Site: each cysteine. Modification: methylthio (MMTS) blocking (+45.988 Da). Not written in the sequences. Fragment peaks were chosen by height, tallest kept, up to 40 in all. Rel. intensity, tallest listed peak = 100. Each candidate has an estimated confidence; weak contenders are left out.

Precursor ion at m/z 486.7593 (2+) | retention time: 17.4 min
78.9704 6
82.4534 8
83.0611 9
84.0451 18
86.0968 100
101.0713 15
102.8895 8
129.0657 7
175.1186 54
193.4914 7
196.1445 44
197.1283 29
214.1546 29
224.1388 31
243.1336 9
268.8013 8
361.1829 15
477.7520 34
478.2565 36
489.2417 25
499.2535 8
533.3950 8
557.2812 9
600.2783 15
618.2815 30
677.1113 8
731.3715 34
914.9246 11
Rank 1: QLLEQADR, 99%
Calculated monoisotopic mass: 971.5036 Da; Precursor mass error: +0.5 ppm; Explained intensity: 72%; Bonds covered: 5 of 7; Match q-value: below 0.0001; Source protein: Myosin heavy chain, muscle-like (LOC103512418, A0A3Q0IZQ4); Taxon: Diaphorina citri; Measured neutral mass: 971.504 Da
Interpreted peaks:
  86.0968 immonium L/I
  175.1186 y1
  478.2565 parent-H2O²⁺ iso1
  477.7520 parent-H2O²⁺
  731.3715 y6
  224.1388 b2-H2O
  618.2815 y5
  214.1546 a2
  489.2417 y4
  84.0451 immonium E-H2O
  361.1829 y3
  101.0713 a1
  600.2783 y5-H2O
  243.1336 internal-LE

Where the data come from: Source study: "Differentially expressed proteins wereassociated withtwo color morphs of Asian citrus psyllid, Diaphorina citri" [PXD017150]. Sampled organism(s): Diaphorina citri. The study compares protein profiles of blue and non-blue (gray and yellow) color morphs of the Asian citrus psyllid, which differ in flight capacity and in how efficiently they transmit the Huanglongbing-associated bacterium. It also asks how infection with that bacterium changes the abundance of immunity-related proteins in each morph. Protease: trypsin. Data were collected on Q Exactive.